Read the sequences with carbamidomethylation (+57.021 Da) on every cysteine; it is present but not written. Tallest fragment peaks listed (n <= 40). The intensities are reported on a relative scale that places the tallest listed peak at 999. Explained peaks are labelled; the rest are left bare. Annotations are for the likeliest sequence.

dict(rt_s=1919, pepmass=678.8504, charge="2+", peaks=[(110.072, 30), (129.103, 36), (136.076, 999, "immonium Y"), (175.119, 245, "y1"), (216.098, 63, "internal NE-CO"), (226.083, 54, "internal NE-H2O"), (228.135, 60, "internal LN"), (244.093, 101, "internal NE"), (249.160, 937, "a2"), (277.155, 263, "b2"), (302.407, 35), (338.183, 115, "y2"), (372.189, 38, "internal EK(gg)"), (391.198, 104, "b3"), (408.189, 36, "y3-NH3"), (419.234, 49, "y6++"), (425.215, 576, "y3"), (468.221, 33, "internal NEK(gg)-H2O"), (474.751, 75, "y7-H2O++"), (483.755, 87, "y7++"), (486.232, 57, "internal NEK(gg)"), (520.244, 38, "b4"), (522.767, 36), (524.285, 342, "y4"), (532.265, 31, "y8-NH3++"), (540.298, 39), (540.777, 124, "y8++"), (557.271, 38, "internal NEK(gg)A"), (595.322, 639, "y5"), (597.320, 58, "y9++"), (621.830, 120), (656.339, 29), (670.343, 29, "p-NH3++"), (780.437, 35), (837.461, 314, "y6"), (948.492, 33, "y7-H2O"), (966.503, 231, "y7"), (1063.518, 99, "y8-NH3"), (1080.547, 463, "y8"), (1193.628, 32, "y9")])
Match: YLNEK(gg)AVSYR (prob. 0.99)
Mods: a diglycine remnant of ubiquitin on K5
Formula: C60H93N17O19
Calculated monoisotopic mass: 1355.6834 Da
Intensity explained: 95%
Backbone bonds with an ion: 9 of 9
From protein: Phosphatidylinositol-binding clathrin assembly protein (PICALM, Q13492)
Protein positions: 130-139
Protein's organism: Homo sapiens

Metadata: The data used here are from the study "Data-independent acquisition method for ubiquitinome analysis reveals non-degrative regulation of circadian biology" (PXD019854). The analysed material came from Homo sapiens. The study develops a data-independent acquisition workflow for antibody-enriched diGly (ubiquitin remnant) peptides and applies it to TNF signaling and the circadian ubiquitinome in human cell lines. Digestion: trypsin. The mass spectrometer used was Q Exactive, with HCD as the fragmentation method.